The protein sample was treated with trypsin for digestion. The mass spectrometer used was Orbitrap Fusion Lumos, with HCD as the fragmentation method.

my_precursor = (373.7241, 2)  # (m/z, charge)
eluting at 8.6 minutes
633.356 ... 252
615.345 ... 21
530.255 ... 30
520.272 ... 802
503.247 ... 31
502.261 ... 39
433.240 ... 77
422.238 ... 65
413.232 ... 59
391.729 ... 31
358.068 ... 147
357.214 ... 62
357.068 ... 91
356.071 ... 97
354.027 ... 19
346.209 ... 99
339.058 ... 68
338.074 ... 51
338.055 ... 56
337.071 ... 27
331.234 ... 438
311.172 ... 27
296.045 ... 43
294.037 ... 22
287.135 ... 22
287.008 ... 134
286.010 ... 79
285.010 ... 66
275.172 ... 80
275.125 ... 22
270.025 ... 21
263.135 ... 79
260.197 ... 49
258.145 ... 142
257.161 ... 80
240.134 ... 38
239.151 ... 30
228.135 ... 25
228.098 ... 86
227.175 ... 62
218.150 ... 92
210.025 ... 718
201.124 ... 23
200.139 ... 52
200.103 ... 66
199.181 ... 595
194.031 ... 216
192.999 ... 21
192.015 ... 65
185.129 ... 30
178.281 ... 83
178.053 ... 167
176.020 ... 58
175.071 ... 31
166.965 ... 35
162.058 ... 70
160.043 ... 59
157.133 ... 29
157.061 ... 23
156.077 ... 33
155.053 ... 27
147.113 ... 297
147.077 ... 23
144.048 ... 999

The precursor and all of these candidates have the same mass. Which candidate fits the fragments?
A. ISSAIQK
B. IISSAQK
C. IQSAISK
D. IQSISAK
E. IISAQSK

The answer is B. b and y ions matched to peaks: 4 for A, 7 for B, 2 for C, 3 for D and 5 for E.

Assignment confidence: very strong
Fragment ions: 147.113 -> y1, 275.172 -> y2, 346.209 -> y3, 433.240 -> y4, 520.272 -> y5, 633.356 -> y6, 227.175 -> b2, 257.161 -> y2-H2O, 258.145 -> y2-NH3, 502.261 -> y5-H2O, 503.247 -> y5-NH3, 615.345 -> y6-H2O, 199.181 -> a2, 287.135 -> int SAQ